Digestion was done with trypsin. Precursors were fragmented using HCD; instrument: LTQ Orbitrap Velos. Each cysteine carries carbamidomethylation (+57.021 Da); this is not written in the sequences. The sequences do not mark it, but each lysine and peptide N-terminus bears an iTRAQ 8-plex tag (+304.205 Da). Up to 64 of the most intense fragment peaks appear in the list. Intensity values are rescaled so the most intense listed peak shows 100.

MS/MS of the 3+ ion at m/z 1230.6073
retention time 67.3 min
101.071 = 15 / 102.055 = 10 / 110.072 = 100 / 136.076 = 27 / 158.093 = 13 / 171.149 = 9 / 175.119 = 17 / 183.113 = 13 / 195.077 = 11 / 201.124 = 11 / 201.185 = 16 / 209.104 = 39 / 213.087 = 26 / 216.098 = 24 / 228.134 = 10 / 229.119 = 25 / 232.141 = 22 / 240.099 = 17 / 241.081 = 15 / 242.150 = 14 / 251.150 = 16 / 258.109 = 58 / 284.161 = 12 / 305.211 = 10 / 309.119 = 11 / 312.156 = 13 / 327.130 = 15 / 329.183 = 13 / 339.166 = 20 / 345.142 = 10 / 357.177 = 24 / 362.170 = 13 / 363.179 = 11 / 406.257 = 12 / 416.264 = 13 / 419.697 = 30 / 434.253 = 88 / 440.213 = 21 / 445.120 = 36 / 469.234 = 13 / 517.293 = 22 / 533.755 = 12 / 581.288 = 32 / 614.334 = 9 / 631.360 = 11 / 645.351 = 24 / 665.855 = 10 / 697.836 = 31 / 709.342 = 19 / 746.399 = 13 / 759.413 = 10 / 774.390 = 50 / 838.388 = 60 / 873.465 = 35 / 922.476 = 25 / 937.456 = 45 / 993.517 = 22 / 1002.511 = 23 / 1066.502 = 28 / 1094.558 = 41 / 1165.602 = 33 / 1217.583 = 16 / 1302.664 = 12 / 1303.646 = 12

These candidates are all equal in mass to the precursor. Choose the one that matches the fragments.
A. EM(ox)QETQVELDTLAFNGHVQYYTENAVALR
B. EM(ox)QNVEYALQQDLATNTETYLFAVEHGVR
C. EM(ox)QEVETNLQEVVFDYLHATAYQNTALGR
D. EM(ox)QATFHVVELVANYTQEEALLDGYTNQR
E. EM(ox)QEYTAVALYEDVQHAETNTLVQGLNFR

Best fit: C
Matched b and y fragment ions: 6 for A, 5 for B, 16 for C, 5 for D and 5 for E.

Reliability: 0.99
Peak labels: 101.07 (Imm-Q) | 102.06 (Imm-E) | 110.07 (Imm-H) | 136.08 (Imm-Y) | 158.09 (y1-NH3) | 175.12 (y1) | 201.12 (internal EV-CO) | 209.10 (internal HA) | 216.10 (internal TN) | 228.13 (internal NL) | 229.12 (internal EV) | 232.14 (y2) | 240.10 (internal QE-H2O) | 242.15 (internal LQ) | 251.15 (internal LH) | 258.11 (internal QE) | 305.21 (intact tag) | 327.13 (internal ETN-H2O) | 329.18 (internal TNL) | 339.17 (internal QEV-H2O) | 345.14 (internal ETN) | 357.18 (internal QEV) | 362.17 (internal VFD) | 406.26 (a1) | 416.26 (y4) | 434.25 (b1) | 517.29 (b2-CH4SO) | 581.29 (b2) | 614.33 (y6-NH3) | 631.36 (y6) | 645.35 (b3-CH4SO) | 709.34 (b3) | 759.41 (y7) | 774.39 (b4-CH4SO) | 838.39 (b4) | 873.47 (b5-CH4SO) | 922.48 (y8) | 937.46 (b5) | 993.52 (y9) | 1002.51 (b6-CH4SO) | 1066.50 (b6) | 1094.56 (y10) | 1165.60 (y11) | 1217.58 (b8-CH4SO) | 1302.66 (y12) | 1303.65 (y23-H2O++)